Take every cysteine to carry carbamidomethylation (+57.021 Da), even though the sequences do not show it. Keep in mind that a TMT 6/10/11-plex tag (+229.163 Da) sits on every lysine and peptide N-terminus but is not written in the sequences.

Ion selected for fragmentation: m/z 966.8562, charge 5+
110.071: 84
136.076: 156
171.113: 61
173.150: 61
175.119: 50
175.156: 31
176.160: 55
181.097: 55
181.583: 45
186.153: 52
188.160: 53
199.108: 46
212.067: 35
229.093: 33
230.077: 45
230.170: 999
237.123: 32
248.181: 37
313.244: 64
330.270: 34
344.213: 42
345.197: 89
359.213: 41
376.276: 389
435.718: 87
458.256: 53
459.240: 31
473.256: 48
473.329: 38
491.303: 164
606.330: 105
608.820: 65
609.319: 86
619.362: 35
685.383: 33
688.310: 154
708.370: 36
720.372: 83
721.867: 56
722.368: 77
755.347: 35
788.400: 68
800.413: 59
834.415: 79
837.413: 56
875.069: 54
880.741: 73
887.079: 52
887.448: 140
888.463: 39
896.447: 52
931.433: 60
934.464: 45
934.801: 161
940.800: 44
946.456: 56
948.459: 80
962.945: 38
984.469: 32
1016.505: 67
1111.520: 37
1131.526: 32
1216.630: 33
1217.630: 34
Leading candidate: DNNDGKNPEHNDDNNKPNDNLTNDEPTYNNNDDK
Confidence: 0.90
Modified residues: only the fixed ones; Formula: C186[13C]16H309N55[15N]4O78; Monoisotopic mass: 4829.2445 Da; Precursor error: +0.0 ppm; Intensity explained: 56%; Protein match: 26S proteasome regulatory subunit RPN2, putative (PF3D7_1466300, Q8IKH3); Protein positions: 380-413; Species: Plasmodium falciparum; Measured neutral mass: 4829.245 Da
Peak annotations: 230.170 intact tag, 376.276 y1, 491.303 y2, 136.076 immonium Y, 688.310 b4, 606.330 y3, 345.197 b1, 609.319 b7^2 13C, 110.071 immonium H, 720.372 y4, 948.459 y6, 834.415 y5, 722.368 b9^2 13C, 608.820 b7^2, 931.433 y6-NH3, 721.867 b9^2, 1111.520 y7, 1217.630 b7 13C, 1216.630 b7, 1131.526 b24^3, 459.240 b2

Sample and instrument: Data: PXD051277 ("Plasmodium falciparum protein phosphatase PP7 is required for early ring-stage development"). The sample was taken from Plasmodium falciparum 3D7. Recorded for this sample: strain: 3D7 DiCre PP7-HA:loxP; material: schizonts (saponin-lysed parasite pellet); medium: RPMI 1640 with Albumax II in human erythrocytes; extract: SMOAC phosphopeptide enrichment, basic reversed-phase fractionation; tmt channels: vehicle (DMSO) vs rapamycin-induced PP7 disruption, 5 each; fraction: fraction 4. Protease for the digest: trypsin. The measurements used Orbitrap Eclipse as the mass spectrometer and HCD for fragmentation.